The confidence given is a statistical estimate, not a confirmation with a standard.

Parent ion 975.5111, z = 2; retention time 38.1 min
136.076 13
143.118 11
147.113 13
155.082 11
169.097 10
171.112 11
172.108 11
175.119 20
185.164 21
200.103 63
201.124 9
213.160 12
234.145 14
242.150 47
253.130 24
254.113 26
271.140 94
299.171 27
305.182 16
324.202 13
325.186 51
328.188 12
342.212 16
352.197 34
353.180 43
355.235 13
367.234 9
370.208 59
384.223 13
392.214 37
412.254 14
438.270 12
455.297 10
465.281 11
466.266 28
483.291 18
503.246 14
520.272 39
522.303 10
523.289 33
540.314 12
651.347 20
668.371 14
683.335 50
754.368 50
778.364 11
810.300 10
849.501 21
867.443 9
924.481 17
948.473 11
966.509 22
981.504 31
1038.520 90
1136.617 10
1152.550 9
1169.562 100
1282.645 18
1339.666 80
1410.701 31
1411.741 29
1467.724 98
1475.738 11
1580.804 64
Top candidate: QAAVLGAGIMGGGIAYQSASK
Posterior probability: 0.99
Alternative assignments: none in contention
Mods: none
Chemical formula: C84H140N24O27S
Monoisotopic mass: 1949.0040 Da
Share of listed intensity explained: 83%
Bonds covered: 18 of 20
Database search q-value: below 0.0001
Precursor neutral mass: 1949.008 Da
Order taken from the database: Q1-A2, G13-I14
Peak annotations:
| m/z | ion |
|---|---|
| 136.076 | Imm-Y |
| 143.118 | AV-CO internal |
| 147.113 | y1 |
| 171.112 | AV internal |
| 172.108 | a2 |
| 185.164 | VL-CO internal |
| 200.103 | b2 |
| 213.160 | VL internal |
| 234.145 | y2 |
| 242.150 | AAV internal |
| 253.130 | b3-H2O |
| 254.113 | b3-NH3 |
| 271.140 | b3 |
| 299.171 | LGAG internal |
| 305.182 | y3 |
| 342.212 | a4 |
| 352.197 | b4-H2O |
| 353.180 | b4-NH3 |
| 355.235 | AAVL internal |
| 370.208 | b4 |
| 392.214 | y4 |
| 455.297 | a5 |
| 465.281 | b5-H2O |
| 466.266 | b5-NH3 |
| 483.291 | b5 |
| 503.246 | y5-NH3 |
| 520.272 | y5 |
| 522.303 | b6-H2O |
| 523.289 | b6-NH3 |
| 540.314 | b6 |
| 651.347 | b8-NH3 |
| 668.371 | b8 |
| 683.335 | y6 |
| 754.368 | y7 |
| 924.481 | y9 |
| 966.509 | parent-H2O++ |
| 981.504 | y10 |
| 1038.520 | y11 |
| 1169.562 | y12 |
| 1282.645 | y13 |
| 1339.666 | y14 |
| 1410.701 | y15 |
| 1467.724 | y16 |
| 1580.804 | y17 |

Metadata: The digest was prepared with trypsin. Instrument: Q Exactive.